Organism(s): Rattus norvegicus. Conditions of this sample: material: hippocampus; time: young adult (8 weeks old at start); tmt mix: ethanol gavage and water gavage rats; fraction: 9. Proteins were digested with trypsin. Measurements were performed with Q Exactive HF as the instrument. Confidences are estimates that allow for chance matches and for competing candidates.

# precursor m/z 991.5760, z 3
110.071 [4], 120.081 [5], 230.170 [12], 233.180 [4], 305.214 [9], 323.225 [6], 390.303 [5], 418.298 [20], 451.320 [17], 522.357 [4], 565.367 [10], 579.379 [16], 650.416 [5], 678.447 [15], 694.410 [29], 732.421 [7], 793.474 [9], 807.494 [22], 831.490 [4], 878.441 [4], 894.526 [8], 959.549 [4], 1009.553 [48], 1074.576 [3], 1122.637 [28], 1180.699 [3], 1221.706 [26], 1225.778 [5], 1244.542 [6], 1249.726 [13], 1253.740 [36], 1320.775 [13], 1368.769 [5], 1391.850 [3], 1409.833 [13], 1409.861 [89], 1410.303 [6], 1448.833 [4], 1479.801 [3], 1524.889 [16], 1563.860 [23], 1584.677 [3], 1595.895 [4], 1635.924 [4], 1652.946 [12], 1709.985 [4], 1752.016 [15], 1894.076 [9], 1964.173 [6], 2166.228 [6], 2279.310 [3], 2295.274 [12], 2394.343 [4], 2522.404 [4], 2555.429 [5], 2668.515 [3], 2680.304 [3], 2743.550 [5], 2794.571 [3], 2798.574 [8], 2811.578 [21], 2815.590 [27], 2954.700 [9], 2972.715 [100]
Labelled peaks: [(451.320, "y_1"), (522.357, "y_2"), (579.379, "y_3"), (678.447, "y_4"), (793.474, "y_5"), (1225.778, "y_6"), (1409.861, "y_8"), (1524.889, "y_9"), (1652.946, "y_10"), (1752.016, "y_11"), (1964.173, "y_13"), (2166.228, "y_15"), (2279.310, "y_16"), (2555.429, "y_18"), (418.298, "b_1"), (565.367, "b_2"), (694.410, "b_3"), (807.494, "b_4"), (894.526, "b_5"), (1009.553, "b_6"), (1122.637, "b_7"), (1221.706, "b_8"), (1320.775, "b_9"), (1448.833, "b_10"), (1563.860, "b_11"), (2295.274, "b_15"), (2394.343, "b_16"), (2522.404, "b_18"), (1391.850, "y_8-H2O"), (1635.924, "y_10-NH3"), (390.303, "a_1"), (2972.715, "parent"), (732.421, "internal DPSK(tmtpro)"), (831.490, "internal PSK(tmtpro)DV"), (120.081, "imm. F"), (305.214, "cleaved tag")]
Call: (tmtpro)-LFEISDIVVQDPSK(tmtpro)DVGAK(tmtpro) (confidence 99%)
Chemical formula: C116[13C]21H225N25[15N]6O40
Theoretical neutral mass: 2971.7052 Da
Precursor error: +0.3 ppm
Bond coverage: 17 of 18
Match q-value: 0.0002
Measured neutral mass: 2971.706 Da
Order taken from the database: P12-S13